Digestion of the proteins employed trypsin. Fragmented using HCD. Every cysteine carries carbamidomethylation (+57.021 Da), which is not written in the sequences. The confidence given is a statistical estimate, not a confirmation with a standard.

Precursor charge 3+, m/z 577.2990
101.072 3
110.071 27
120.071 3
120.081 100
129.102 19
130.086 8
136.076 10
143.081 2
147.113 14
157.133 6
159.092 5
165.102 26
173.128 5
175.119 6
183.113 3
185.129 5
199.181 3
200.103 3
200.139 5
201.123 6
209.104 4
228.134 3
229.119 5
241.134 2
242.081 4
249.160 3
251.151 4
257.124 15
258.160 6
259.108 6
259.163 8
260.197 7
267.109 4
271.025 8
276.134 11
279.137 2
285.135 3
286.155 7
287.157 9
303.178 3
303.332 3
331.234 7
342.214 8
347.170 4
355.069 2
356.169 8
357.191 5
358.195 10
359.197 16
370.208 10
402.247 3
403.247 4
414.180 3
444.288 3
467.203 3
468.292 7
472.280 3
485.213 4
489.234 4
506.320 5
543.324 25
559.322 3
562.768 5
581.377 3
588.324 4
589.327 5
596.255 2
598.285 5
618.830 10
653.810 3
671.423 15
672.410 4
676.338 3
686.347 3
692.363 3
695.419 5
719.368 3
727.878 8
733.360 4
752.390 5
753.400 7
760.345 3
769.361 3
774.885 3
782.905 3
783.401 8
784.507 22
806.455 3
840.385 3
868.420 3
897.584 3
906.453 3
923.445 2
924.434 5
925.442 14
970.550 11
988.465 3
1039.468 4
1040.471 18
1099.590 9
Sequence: FQAFHEFQNLHALK, secure, 99%
Modifications: none | Theoretical neutral mass: 1728.8736 Da | Cleavages seen: 11 of 13 | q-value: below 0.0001 | Order not shown by the fragments: F1-Q2, F7-Q8
Peaks accounted for: 101.072 (Imm-Q), 110.071 (Imm-H), 120.081 (Imm-F), 129.102 (y1-H2O), 130.086 (y1-NH3), 147.113 (y1), 259.108 (b2-NH3), 260.197 (y2), 276.134 (b2), 331.234 (y3), 347.170 (b3), 356.169 (internal AFH), 414.180 (internal FHE), 468.292 (y4), 485.213 (internal AFHE), 581.377 (y5), 618.830 (y10++), 692.363 (y11++), 695.419 (y6), 719.368 (y12-NH3++), 727.878 (y12++), 760.345 (b6), 782.905 (y13-H2O++), 806.455 (y7-NH3), 970.550 (y8), 1099.590 (y9)